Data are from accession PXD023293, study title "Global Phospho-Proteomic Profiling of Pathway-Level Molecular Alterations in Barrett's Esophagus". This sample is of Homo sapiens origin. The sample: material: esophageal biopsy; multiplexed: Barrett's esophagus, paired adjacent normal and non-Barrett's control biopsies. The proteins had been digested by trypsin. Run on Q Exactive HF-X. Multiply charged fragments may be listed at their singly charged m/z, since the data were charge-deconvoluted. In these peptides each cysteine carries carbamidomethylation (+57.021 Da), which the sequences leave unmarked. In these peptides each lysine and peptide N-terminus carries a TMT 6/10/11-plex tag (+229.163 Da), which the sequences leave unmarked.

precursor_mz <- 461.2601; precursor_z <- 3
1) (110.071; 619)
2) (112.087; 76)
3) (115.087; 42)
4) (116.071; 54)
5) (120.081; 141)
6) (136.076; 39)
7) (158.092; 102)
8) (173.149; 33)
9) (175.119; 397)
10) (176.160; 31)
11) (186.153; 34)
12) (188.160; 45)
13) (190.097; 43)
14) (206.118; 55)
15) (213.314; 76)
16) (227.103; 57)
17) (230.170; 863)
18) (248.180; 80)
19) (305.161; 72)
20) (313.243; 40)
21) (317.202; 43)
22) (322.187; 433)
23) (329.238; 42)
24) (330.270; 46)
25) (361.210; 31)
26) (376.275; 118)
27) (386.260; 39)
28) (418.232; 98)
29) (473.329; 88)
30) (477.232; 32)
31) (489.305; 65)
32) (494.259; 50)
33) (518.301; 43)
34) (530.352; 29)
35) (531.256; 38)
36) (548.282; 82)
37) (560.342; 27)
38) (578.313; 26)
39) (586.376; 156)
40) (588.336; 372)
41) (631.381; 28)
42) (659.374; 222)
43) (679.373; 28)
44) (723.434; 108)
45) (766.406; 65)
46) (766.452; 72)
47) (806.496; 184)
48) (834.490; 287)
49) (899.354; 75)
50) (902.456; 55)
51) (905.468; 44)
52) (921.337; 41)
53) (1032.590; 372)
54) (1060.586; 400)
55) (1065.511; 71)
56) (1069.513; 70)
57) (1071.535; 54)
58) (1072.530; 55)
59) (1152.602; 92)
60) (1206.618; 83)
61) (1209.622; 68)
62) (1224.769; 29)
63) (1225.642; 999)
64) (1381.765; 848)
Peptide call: SCKPEFR [good]
Mods: only the fixed ones
Calculated mass: 1380.7590 Da
Precursor mass error: -0.3 ppm
Matched intensity: 48%
Cleavages seen: 5 of 6
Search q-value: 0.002
Precursor neutral mass: 1380.758 Da
Peaks accounted for: tag ion (230.17); parent+ (1381.77); y2+ (322.19); b5+ (1060.59); y1+ (175.12); a5+ (1032.59); b3+ (834.49); a3+ (806.50); F immonium (120.08); y1-NH3+ (158.09); y4+ (548.28); R-NH3 immonium (112.09); y2-NH3+ (305.16); b1+ (317.20); y4-NH3+ (531.26); b2+ (477.23)